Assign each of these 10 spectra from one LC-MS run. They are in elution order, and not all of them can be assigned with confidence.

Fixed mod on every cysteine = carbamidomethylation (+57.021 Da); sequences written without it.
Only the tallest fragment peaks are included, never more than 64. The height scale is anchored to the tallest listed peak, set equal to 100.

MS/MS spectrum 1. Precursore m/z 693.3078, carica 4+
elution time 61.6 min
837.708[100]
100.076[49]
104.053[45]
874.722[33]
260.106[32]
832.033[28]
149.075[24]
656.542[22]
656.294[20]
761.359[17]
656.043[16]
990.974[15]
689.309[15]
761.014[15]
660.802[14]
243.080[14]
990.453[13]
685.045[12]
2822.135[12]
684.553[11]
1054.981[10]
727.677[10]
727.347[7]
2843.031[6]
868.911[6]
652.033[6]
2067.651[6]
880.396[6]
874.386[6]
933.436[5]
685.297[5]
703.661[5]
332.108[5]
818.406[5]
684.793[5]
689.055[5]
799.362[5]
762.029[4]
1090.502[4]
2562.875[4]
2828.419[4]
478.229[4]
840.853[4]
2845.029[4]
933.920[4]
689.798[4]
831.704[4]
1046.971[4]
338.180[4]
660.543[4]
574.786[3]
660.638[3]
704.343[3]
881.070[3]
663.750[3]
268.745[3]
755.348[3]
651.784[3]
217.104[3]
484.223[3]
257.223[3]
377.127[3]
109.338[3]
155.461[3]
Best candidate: MQN[Deamidated]DTAENETTEKEEKSESRQER (prob. 0.90); MQNDTAENETTEKEEKSESRQER via the M+1 peak (prob. 0.10)
The extra dalton could be deamidation or an isotope peak.
Share of listed intensity explained: 44%; Order not shown by the fragments: T11-E14, E15-E18, S19-R23
Labelled peaks, assuming the first: 837.71 is y21^3 | 104.05 is imm. M | 260.11 is b2 | 761.01 is y19^3 | 243.08 is b2-NH3 | 990.45 is y16^2 | 1054.98 is y17^2 | 727.68 is y18^3 isotope | 727.35 is y18^3 | 868.91 is y14^2 | 880.40 is y22^3 | 874.39 is y7-NH3 | 933.44 is y15^2 | 703.66 is y17^3 | 332.11 is int. N[Deamidated]DT | 818.41 is y13^2 | 689.06 is precursor-NH3^4 | 799.36 is y20^3 | 1090.50 is y18^2 | 338.18 is y5^2 | 660.54 is y22^4 | 574.79 is y9^2 | 660.64 is y16^3

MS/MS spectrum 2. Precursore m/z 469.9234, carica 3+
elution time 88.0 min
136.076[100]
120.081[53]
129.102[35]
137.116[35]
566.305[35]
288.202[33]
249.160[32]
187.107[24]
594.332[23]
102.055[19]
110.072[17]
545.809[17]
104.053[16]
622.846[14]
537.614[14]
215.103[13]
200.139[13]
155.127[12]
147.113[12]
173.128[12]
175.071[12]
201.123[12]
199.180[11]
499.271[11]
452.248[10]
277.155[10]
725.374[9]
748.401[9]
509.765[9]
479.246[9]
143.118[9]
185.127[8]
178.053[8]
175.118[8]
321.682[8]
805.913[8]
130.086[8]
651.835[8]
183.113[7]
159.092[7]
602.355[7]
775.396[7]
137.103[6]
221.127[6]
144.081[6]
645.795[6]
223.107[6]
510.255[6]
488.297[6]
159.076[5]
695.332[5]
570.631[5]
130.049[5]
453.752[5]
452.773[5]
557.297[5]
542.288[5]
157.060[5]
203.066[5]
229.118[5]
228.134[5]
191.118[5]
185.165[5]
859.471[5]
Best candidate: YLLDKDEKDLR (prob. 0.99)
Share of listed intensity explained: 34%; Order not shown by the fragments: D6-D9
Labelled peaks: 136.08 is imm. Y | 566.31 is y9^2 | 288.20 is y2 | 249.16 is a2 | 102.06 is imm. E | 622.85 is y10^2 | 452.25 is y7^2 | 277.16 is b2 | 509.77 is y8^2 | 175.12 is y1 | 321.68 is y5-H2O^2 | 775.40 is y6 | 557.30 is y9-H2O^2

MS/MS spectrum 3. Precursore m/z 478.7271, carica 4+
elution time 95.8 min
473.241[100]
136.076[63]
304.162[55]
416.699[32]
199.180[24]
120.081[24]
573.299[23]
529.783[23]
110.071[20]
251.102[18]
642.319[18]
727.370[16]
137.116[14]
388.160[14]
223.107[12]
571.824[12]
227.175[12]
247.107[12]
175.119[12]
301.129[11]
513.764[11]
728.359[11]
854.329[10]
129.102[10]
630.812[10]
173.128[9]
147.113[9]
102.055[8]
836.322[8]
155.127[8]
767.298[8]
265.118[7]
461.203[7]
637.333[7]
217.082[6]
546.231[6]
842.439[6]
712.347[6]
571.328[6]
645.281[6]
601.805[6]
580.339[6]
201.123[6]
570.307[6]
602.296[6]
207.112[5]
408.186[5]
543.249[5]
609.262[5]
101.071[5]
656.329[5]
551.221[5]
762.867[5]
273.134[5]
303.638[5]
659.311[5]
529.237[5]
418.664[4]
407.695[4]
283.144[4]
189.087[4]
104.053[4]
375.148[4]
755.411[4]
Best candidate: SYHYTDSLLQREN[Deamidated]ER (prob. 0.90); SYHYTDSLLQ[Deamidated]RENER (prob. 0.10)
Localization is not certain.
Share of listed intensity explained: 69%; Order not shown by the fragments: S1-Y2, Q10-N13
Labelled peaks, assuming the first: 473.24 is y7^2 | 136.08 is imm. Y | 304.16 is y2 | 416.70 is y6^2 | 199.18 is int. LL-CO | 573.30 is y9^2 | 529.78 is y8^2 | 110.07 is imm. H | 251.10 is b2 | 388.16 is b3 | 223.11 is a2 | 227.18 is int. LL | 247.11 is int. YT-H2O | 175.12 is y1 | 301.13 is int. YH | 854.33 is b7 | 630.81 is y10^2 | 173.13 is int. SL-CO | 102.06 is imm. E | 836.32 is b7-H2O | 767.30 is b6 | 265.12 is int. YT | 217.08 is int. TD | 201.12 is int. SL | 408.19 is y6-NH3^2 | 101.07 is imm. Q | 551.22 is b4 | 762.87 is y12^2 | 273.13 is int. YH-CO | 529.24 is int. QREN[Deamidated] | 418.66 is b7-H2O^2 | 407.70 is y6-H2O^2 | 189.09 is int. TD-CO | 375.15 is b6-H2O^2

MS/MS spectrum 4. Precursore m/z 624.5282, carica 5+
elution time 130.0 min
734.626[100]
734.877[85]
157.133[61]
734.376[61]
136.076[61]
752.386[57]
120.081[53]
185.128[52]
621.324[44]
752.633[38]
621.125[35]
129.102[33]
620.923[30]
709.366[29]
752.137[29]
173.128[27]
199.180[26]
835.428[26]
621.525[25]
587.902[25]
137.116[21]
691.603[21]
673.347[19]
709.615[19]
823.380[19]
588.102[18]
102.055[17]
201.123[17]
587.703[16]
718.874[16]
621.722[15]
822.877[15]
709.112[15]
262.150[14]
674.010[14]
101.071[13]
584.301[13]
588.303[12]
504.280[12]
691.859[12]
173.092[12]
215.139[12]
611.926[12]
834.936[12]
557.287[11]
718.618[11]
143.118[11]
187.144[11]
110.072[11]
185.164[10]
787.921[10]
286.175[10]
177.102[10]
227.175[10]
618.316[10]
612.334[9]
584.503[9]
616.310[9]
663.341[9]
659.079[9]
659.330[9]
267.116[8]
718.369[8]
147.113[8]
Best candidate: LATALQKLEEAEKAADESERGM[Oxidation]KVIESR (prob. 0.60)
Labelled peaks: 157.13 is a2 | 185.13 is b2 | 621.32 is precursor-NH3^5 isotope | 621.13 is precursor-NH3^5 | 620.92 is precursor-H2O^5 | 621.53 is precursor-NH3^5 2nd isotope | 587.90 is y26^5 isotope | 588.10 is y26^5 2nd isotope | 102.06 is imm. E | 587.70 is y26^5 | 621.72 is precursor-NH3^5 3rd isotope | 262.15 is y2 | 101.07 is imm. Q | 588.30 is y26^5 3rd isotope | 504.28 is y4 | 286.18 is b3

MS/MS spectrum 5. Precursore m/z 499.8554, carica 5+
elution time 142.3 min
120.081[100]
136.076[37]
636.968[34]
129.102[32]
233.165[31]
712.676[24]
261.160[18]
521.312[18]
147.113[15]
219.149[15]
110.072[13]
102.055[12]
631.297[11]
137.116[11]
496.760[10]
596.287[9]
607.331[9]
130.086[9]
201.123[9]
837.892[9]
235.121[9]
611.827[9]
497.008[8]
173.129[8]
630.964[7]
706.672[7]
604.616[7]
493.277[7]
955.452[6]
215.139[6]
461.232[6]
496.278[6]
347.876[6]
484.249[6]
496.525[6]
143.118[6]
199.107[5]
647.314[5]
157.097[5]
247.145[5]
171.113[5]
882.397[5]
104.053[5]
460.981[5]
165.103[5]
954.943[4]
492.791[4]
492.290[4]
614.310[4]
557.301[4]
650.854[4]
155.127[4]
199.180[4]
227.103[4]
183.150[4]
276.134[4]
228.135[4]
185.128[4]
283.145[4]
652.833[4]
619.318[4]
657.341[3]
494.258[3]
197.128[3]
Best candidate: IFVGGIPHN[Deamidated]CGETELREYFKK (prob. 0.90)
Share of listed intensity explained: 64%; Order not shown by the fragments: I1-F2, G4-I6, N9-E12, T13-E14, L15-K20
Labelled peaks: 120.08 is imm. F | 136.08 is imm. Y | 636.97 is y15^3 | 129.10 is y1-H2O | 233.17 is a2 | 712.68 is y18^3 | 261.16 is b2 | 147.11 is y1 | 219.15 is int. FV-CO | 110.07 is imm. H | 102.06 is imm. E | 607.33 is y9^2 | 130.09 is y1-NH3 | 837.89 is y13^2 | 235.12 is int. PH | 604.62 is y14^3 | 955.45 is y15^2 isotope | 143.12 is int. GI-CO | 157.10 is int. VG | 247.15 is int. FV | 171.11 is int. GI | 954.94 is y15^2 | 492.79 is y7^2 isotope | 492.29 is y7^2 | 228.14 is int. GGI

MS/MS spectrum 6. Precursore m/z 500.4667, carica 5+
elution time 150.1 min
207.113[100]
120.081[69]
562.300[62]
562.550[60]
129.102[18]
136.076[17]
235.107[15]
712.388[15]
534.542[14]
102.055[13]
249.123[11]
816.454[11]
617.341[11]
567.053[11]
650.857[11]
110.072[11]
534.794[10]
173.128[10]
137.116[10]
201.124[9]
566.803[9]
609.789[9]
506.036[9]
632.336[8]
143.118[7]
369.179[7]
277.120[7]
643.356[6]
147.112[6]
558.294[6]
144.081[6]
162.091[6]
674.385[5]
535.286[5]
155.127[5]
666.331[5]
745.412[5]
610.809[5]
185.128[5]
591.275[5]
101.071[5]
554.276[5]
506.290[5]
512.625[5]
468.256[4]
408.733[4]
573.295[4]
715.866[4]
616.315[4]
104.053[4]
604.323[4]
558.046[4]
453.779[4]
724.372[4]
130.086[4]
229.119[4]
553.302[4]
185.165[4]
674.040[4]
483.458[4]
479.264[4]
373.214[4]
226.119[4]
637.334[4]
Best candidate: SFEN[Deamidated]GIGKELHEQLVALDKQNK (prob. 0.75); SFENGIGKELHEQ[Deamidated]LVALDKQNK (prob. 0.10); SFENGIGKELHEQLVALDKQNK via the M+1 peak (prob. 0.05)
Labelled peaks, assuming the first: 207.11 is a2 | 120.08 is imm. F | 129.10 is y1-H2O | 235.11 is b2 | 712.39 is y19^3 | 102.06 is imm. E | 816.45 is y7 | 617.34 is y16^3 | 110.07 is imm. H | 632.34 is y5 | 643.36 is y11^2 | 147.11 is y1 | 745.41 is y6 | 101.07 is imm. Q | 506.29 is y9-NH3^2 | 512.63 is y13^3 | 408.73 is y7^2 | 130.09 is y1-NH3 | 674.04 is y18^3 | 373.21 is y6^2

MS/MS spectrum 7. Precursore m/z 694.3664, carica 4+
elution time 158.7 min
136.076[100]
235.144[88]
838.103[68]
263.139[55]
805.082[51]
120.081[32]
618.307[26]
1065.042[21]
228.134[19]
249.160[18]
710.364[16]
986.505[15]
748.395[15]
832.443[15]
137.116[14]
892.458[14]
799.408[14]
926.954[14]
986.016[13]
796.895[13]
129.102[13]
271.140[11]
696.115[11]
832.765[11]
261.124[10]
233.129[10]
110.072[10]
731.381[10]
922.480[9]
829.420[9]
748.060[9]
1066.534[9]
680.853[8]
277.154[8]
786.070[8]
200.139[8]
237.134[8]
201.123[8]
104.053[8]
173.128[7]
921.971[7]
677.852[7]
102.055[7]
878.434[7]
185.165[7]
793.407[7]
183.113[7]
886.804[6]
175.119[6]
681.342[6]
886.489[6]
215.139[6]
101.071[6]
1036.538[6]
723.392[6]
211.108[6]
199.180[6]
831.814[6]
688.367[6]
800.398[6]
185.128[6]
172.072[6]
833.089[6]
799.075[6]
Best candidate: VYVGNLGTGAGKGELERAFSYYGPLR (prob. 0.90)
Share of listed intensity explained: 61%; Order not shown by the fragments: G9-A10, G11-K12, G13-L25
Labelled peaks: 136.08 is imm. Y | 235.14 is a2 | 838.10 is y24^3 | 263.14 is b2 | 805.08 is y23^3 | 120.08 is imm. F | 1065.04 is y20^2 | 228.13 is int. NL | 710.36 is y20^3 | 748.40 is y21^3 isotope | 892.46 is y25^3 | 986.02 is y18^2 | 271.14 is int. VGN | 922.48 is y16^2 isotope | 829.42 is y14^2 | 748.06 is y21^3 | 786.07 is y22^3 | 200.14 is int. NL-CO | 921.97 is y16^2 | 102.06 is imm. E | 175.12 is y1 | 1036.54 is y19^2 | 172.07 is int. GN

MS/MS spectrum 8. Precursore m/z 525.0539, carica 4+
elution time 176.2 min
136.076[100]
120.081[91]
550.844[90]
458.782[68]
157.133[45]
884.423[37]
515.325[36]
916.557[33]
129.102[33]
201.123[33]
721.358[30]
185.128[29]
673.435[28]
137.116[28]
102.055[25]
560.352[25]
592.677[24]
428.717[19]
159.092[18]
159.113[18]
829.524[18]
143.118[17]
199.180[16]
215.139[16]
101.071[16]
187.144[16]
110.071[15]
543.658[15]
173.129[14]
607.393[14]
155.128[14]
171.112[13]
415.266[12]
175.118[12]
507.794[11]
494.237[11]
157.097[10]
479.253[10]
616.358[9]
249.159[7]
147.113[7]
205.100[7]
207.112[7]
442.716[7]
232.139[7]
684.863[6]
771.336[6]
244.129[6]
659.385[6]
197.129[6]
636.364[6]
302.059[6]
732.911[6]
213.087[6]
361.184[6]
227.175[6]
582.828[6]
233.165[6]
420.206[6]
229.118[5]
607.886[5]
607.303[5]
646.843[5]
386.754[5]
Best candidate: LAGHDINYLALSGVLSKIGR (prob. 0.99)
Share of listed intensity explained: 61%; Order not shown by the fragments: L1-A2, G3-D5, I6-N7, S16-I18
Labelled peaks: 136.08 is imm. Y | 550.84 is y11^2 | 458.78 is y9^2 | 157.13 is a2 | 884.42 is b8 | 515.33 is y10^2 | 916.56 is y9 | 129.10 is int. GV-CO | 201.12 is int. LS | 721.36 is b7 | 185.13 is b2 | 673.44 is y6 | 560.35 is y5 | 829.52 is y8 | 143.12 is int. IG-CO | 110.07 is imm. H | 173.13 is int. LS-CO | 171.11 is int. IG | 415.27 is y8^2 | 175.12 is y1 | 494.24 is b5 | 157.10 is int. GV | 442.72 is b8^2 | 232.14 is y2 | 244.13 is int. SGV | 361.18 is b7^2 | 229.12 is int. DI | 386.75 is y7^2

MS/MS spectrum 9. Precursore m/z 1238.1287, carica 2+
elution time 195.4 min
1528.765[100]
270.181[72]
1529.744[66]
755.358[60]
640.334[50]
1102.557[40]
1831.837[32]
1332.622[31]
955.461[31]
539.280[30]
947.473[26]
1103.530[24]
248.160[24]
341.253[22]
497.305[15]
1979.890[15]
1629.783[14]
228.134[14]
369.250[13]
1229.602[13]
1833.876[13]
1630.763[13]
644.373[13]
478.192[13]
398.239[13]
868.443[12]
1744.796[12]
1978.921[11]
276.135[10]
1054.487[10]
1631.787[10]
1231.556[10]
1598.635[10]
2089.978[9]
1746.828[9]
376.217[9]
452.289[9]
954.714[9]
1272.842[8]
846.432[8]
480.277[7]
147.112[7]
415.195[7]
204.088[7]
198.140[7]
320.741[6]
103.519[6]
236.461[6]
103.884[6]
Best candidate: VGLVQFSDTPVTEFSLN[Deamidated]TYQTK (prob. 0.99)
Share of listed intensity explained: 77%; Order not shown by the fragments: V1-L3, P10-V11, T12-E13
Labelled peaks: 1528.77 is y13 | 270.18 is b3 | 755.36 is y6 | 640.33 is y5 | 1102.56 is y9 | 1831.84 is y16 | 1332.62 is y11 | 955.46 is y8 | 539.28 is y4 | 947.47 is b9 | 1103.53 is y19^2 | 248.16 is y2 | 341.25 is a4 | 497.31 is b5 | 1629.78 is y14 | 228.13 is int. VQ | 369.25 is b4 | 1229.60 is precursor-NH3^2 | 644.37 is b6 | 478.19 is int. QFSD | 398.24 is int. GLVQ | 868.44 is y7 | 1744.80 is y15 | 1978.92 is y17 | 276.14 is int. QF | 2089.98 is y18-NH3 | 376.22 is y3 | 846.43 is b8 | 480.28 is b5-NH3 | 147.11 is y1

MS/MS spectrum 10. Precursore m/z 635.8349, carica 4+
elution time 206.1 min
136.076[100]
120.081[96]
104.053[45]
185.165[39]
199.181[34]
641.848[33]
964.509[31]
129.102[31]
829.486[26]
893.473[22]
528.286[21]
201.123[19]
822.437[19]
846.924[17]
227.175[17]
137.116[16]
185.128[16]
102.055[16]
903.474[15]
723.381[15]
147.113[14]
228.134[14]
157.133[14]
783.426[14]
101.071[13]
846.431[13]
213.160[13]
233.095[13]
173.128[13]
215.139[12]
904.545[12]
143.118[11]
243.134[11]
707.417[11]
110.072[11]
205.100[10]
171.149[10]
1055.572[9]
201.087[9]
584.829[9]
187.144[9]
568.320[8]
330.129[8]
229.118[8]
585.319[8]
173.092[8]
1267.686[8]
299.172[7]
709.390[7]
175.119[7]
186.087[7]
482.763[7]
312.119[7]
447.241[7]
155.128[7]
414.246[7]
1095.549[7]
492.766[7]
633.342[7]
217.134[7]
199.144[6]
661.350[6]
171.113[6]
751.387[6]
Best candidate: FPNRLNLEAINYMAADGDFKIK (prob. 0.90)
Share of listed intensity explained: 58%; Order not shown by the fragments: F1-E8, G17-I21
Labelled peaks: 136.08 is imm. Y | 120.08 is imm. F | 104.05 is imm. M | 641.85 is b11^2 | 964.51 is y9 | 129.10 is y1-H2O | 893.47 is y8 | 528.29 is b9^2 | 822.44 is y7 | 185.13 is int. AI | 102.06 is imm. E | 723.38 is b12^2 | 147.11 is y1 | 228.13 is int. LN | 157.13 is int. AI-CO | 215.14 is int. LE-CO | 243.13 is int. LE | 707.42 is y6 | 1055.57 is b9 | 201.09 is int. EA | 584.83 is b10^2 | 173.09 is int. EA-CO | 299.17 is int. AIN | 482.76 is y9^2 | 447.24 is y8^2 | 1095.55 is y10 | 492.77 is b8^2 | 633.34 is b11-NH3^2 | 217.13 is a2

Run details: Taxon: Homo sapiens. Conditions of this sample: material: prostate tissue (FFPE radical prostatectomy); extract: whole cell protein extract, SAX fractionated; method: Super-SILAC spike-in reference, Q Exactive. The digest was prepared with trypsin. The fragments were produced by HCD.